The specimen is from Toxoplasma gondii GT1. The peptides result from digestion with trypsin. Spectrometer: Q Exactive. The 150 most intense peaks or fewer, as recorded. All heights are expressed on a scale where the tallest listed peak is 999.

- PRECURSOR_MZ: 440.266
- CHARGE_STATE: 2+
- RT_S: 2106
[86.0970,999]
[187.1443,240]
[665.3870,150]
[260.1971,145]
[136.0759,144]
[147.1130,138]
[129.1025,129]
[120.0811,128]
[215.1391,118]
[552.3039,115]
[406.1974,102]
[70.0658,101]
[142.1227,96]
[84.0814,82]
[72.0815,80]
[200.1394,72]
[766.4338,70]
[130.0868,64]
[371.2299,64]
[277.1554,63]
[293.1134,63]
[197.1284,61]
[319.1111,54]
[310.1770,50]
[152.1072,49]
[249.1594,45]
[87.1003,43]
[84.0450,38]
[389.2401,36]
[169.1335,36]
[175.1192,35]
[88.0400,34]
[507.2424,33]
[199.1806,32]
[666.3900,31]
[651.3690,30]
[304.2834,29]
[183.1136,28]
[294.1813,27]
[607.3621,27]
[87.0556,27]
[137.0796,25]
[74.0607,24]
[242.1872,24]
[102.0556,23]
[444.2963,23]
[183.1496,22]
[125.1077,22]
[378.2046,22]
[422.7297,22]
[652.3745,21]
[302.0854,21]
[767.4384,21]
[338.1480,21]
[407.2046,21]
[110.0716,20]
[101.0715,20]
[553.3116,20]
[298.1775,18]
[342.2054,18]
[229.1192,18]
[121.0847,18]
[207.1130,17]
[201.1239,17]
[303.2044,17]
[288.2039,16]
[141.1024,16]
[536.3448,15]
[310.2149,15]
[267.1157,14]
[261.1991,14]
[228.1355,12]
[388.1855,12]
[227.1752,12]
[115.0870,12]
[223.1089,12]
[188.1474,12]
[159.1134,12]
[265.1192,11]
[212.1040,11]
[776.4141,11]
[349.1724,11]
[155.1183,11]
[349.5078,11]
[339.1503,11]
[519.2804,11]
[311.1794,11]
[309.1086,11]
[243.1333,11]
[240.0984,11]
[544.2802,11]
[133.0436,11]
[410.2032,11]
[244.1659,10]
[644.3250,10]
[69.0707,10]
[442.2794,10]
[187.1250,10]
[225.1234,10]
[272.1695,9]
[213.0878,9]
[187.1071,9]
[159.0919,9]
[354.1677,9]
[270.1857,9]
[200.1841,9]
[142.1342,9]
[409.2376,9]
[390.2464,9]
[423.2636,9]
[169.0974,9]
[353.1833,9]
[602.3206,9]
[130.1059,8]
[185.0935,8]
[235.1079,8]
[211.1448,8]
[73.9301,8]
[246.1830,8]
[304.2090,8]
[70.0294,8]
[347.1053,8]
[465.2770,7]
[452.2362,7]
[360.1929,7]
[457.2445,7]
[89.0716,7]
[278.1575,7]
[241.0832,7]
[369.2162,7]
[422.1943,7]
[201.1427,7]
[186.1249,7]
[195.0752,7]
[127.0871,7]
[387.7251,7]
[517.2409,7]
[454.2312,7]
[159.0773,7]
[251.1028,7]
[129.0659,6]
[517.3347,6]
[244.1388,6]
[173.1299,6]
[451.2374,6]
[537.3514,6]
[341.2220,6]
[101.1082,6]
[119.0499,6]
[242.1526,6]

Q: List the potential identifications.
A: {"LTLYELK": "99%"}

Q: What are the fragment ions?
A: 147.1130 = y1 +K, 260.1971 = y2 +L, 389.2401 = y3 +E, 552.3039 = y4 +Y, 665.3870 = y5 +L, 766.4338 = y6 +T, 215.1391 = b2 +LT, 129.1025 = y1-18, 130.0868 = y1-17, 242.1872 = y2-18, 371.2299 = y3-18, 197.1284 = b2-18, 310.2149 = b3-18, 602.3206 = b5-18, 187.1443 = a2, 225.1234 = int EL-18, 243.1333 = int EL, 249.1594 = int LY-28, 265.1192 = int YE-28, 277.1554 = int LY, 293.1134 = int YE, 360.1929 = int TLY-18, 378.2046 = int TLY, 388.1855 = int LYE-18, 406.1974 = int LYE, 507.2424 = int TLYE, 519.2804 = int LYEL, 74.0607 = imm. T, 84.0450 = imm. E-18, 84.0814 = imm. K-17, 86.0970 = imm. L/I, 101.1082 = imm. K, 102.0556 = imm. E, 136.0759 = imm. Y, 87.1003 = imm. L/I isotope, 130.1059 = y1-18 isotope, 137.0796 = imm. Y isotope, 188.1474 = a2 isotope, 261.1991 = y2 isotope, 278.1575 = int LY isotope, 390.2464 = y3 isotope, 407.2046 = int LYE isotope, 553.3116 = y4 isotope, 666.3900 = y5 isotope, 767.4384 = y6 isotope

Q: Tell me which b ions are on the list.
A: b2.

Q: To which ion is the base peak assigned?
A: m/z 86.0970, ion imm. L/I, the immonium ion of leucine or isoleucine.

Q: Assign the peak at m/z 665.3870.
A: Identity of m/z 665.3870: y5 - the last 5 residues (LYELK), charge 1+.

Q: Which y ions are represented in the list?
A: y1, y2, y3, y4, y5 and y6.